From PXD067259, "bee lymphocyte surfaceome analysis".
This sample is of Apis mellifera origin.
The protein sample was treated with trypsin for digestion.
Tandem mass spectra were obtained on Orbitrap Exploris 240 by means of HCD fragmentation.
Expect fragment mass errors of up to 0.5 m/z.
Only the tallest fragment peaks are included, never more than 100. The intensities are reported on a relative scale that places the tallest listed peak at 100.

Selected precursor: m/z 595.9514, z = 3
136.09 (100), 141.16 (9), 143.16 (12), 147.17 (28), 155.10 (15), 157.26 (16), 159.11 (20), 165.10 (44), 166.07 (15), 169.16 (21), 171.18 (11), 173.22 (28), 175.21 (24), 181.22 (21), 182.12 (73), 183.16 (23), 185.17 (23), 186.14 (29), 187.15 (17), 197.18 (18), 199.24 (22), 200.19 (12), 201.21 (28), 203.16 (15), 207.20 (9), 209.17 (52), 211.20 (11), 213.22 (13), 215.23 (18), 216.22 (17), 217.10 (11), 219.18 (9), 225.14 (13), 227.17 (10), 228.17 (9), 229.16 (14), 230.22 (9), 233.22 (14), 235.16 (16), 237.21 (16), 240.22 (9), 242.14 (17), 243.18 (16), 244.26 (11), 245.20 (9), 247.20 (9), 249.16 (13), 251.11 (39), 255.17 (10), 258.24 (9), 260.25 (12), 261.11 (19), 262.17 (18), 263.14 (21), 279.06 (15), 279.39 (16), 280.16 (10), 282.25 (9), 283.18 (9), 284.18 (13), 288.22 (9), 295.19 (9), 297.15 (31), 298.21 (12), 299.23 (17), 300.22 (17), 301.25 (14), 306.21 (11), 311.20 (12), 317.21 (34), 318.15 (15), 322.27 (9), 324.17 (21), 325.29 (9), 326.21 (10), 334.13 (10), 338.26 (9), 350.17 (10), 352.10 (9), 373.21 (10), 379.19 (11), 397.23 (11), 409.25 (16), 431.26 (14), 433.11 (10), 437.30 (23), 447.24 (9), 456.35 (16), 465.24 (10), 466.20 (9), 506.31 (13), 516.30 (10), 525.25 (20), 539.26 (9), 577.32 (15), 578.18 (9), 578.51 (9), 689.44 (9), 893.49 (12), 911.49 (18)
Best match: HADLSQTASHLQSLDY (near certain)
Mods: none; Mass error: -0.3 ppm; Backbone bonds with an ion: 6 of 15; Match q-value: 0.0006; Stretches of unproven order: H1-A2, S5-S9, H10-L14
Assigned peaks:
immonium Y: 136.09
y1: 182.12
b2: 209.17
y1-NH3: 165.10
y2: 297.15
b4: 437.30
b3: 324.17
b9: 911.49
b9++: 456.35
b5-H2O: 506.31
b3-H2O: 306.21